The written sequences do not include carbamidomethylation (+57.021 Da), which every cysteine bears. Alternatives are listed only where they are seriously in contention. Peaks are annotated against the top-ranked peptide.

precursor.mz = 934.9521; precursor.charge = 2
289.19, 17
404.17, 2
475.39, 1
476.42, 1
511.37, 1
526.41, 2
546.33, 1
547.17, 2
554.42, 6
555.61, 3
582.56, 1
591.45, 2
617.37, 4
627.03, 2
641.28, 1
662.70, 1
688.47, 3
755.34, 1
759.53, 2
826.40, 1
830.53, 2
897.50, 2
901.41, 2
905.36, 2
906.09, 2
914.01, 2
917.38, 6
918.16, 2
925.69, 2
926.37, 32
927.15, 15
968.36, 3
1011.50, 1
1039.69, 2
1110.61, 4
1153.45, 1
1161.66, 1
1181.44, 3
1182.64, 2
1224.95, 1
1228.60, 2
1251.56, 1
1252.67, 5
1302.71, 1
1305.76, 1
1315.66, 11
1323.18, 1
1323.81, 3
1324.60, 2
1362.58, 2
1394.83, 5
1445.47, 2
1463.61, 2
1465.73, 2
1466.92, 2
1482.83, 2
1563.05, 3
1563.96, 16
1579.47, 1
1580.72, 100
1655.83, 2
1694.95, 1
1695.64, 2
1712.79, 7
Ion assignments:
y3: 289.19
y4: 404.17
y6: 546.33
y7: 617.37
y8: 688.47
y9: 759.53
y17: 1315.66
y21: 1655.83
y22: 1712.79
b6: 554.42
b7: 641.28
b9: 755.34
b10: 826.40
b11: 897.50
b12: 968.36
b13: 1039.69
b14: 1110.61
b16: 1252.67
b16++: 627.03
b17: 1323.81
b18: 1394.83
b19: 1465.73
b20: 1580.72
a6: 526.41
parent-H2O++: 926.37
b6 13C: 555.61
b19 13C: 1466.92
Ranking:
1. RGPGGESGGAAAAAAAAAADGGR (99%)
Bonds covered: 16 of 22
Protein's organism: Trichonephila clavipes
Measured neutral mass: 1867.890 Da

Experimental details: Origin (species): Trichonephila clavipes. Digestion was done with trypsin. Mass spectrometer: LTQ Orbitrap. Expect fragment mass errors of up to 0.5 m/z.